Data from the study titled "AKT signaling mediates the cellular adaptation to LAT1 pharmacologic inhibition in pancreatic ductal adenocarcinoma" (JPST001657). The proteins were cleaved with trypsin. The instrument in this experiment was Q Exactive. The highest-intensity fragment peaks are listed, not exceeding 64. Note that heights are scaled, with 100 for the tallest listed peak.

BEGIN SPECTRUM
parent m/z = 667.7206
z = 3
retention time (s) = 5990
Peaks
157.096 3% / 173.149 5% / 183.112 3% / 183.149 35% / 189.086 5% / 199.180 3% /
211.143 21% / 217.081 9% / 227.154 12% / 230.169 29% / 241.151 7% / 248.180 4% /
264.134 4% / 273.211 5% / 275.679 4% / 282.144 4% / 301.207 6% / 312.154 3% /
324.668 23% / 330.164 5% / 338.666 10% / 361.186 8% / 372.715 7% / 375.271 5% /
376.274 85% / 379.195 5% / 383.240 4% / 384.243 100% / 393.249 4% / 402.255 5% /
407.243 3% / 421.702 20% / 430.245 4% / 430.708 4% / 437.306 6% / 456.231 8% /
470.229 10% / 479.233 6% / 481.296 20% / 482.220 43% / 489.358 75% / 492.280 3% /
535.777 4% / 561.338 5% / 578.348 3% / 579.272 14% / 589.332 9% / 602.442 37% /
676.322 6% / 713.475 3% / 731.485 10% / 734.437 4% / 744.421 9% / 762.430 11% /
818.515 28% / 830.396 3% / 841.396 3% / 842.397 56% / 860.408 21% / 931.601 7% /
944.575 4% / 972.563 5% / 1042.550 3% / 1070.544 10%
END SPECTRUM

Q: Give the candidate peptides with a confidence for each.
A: [TMT6plex]-AT[Phospho]PPPSPLLSELLK[TMT6plex]
Estimated probability: 0.99
Lower-ranked matches: n/a

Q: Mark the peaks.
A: 183.149 int PL-CO | 189.086 int SE-CO | 211.143 int PL | 217.081 int SE | 230.169 tag ion | 264.134 int PPS-H2O | 273.211 a1 | 282.144 int PPS | 301.207 b1 | 312.154 int LSE-H2O | 330.164 int LSE | 376.274 y1 | 379.195 int PPPS | 384.243 b2-H3PO4 | 481.296 b3-H3PO4 | 482.220 b2 | 489.358 y2 | 492.280 int PPSPL | 578.348 b4-H3PO4 | 579.272 b3 | 589.332 int PPPSPL | 602.442 y3 | 676.322 b4 | 713.475 y4-H2O | 731.485 y4 | 762.430 b6-H3PO4 | 818.515 y5 | 842.397 b6-H2O | 860.408 b6 | 931.601 y6 | 972.563 b8-H3PO4 | 1042.550 a8 | 1070.544 b8

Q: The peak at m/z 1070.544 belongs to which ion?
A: Identity of m/z 1070.544: b8 - the first 8 residues (ATPPPSPL), charge 1+.

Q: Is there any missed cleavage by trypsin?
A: Zero.

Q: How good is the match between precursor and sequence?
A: Calculation gives m/z 667.7194, hence an error of +1.7 ppm.

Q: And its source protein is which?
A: Isoform 2 of Bromodomain-containing protein 8 (BRD8, Q9H0E9-2), residues 263 to 276 (shared; other genes: 2).